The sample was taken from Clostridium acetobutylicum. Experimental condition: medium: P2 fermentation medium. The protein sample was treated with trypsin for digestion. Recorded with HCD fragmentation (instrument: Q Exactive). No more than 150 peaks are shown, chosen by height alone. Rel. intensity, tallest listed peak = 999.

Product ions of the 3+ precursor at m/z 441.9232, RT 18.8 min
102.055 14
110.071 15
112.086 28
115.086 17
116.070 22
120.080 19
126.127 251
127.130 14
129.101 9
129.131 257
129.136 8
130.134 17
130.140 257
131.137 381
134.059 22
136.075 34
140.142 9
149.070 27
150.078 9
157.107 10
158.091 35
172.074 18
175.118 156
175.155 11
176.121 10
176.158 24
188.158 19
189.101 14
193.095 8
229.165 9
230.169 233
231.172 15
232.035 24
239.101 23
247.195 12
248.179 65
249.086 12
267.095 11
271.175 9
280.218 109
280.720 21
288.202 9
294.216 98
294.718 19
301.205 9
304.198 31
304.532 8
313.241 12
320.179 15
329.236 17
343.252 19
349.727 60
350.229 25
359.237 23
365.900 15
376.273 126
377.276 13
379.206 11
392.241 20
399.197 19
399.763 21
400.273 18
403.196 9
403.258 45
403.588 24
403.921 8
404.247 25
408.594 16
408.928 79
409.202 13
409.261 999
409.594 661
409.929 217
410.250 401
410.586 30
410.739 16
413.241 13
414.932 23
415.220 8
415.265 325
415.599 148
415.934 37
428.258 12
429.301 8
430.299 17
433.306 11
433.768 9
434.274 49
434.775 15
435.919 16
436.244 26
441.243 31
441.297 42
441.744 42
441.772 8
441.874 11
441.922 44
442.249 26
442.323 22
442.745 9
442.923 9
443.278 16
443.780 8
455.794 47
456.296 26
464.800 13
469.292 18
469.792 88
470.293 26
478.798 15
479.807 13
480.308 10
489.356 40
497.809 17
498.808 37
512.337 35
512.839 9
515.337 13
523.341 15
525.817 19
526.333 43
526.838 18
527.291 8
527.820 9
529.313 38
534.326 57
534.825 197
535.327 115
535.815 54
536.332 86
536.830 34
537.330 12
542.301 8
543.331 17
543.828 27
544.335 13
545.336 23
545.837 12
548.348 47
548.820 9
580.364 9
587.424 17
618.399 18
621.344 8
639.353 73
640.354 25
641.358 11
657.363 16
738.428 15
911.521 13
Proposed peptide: (tmt)-K(tmt)PNS(ph)ALR
Chance of being right: 0.95
Error: +0.0 ppm; Intensity explained: 54%; Bond coverage: 5 of 6; Protein match: Small ribosomal subunit protein uS12 (rpsL, Q97EH2); Position in protein: 44-50; Protein's organism: Clostridium acetobutylicum; Precursor neutral mass: 1322.748 Da; Order not shown by the fragments: P2-N3
Fragment assignments:
Imm-R-NH3 112.086
reporter 126.127
reporter 127.130
reporter 129.131
reporter 129.136
reporter 130.134
reporter 130.140
reporter 131.137
y1-H2O+ 157.107
y1-NH3+ 158.091
y1+ 175.118
y1+ isotope 176.121
whole tag 230.169
whole tag isotope 231.172
y2-NH3+ 271.175
y2+ 288.202
b1++ 294.216
b1++ isotope 294.718
y6-H3PO4++ 320.179
y3+ 359.237
b3++ 399.763
parent-H3PO4+++ 409.261
parent-H3PO4+++ isotope 409.594
parent-H3PO4+++ 2nd isotope 409.929
y4-H3PO4+ 428.258
b4-H3PO4++ 434.274
b4-H3PO4++ isotope 434.775
parent-H2O+++ 435.919
parent-NH3+++ 436.244
parent+++ 441.922
b5-H3PO4++ 469.792
b5-H3PO4++ isotope 470.293
b6-H3PO4++ 526.333
b6-H3PO4++ isotope 526.838
y5-H3PO4+ 542.301
b1+ 587.424
y6-H3PO4+ 639.353
y6-H3PO4+ isotope 640.354
y6-H3PO4+ 2nd isotope 641.358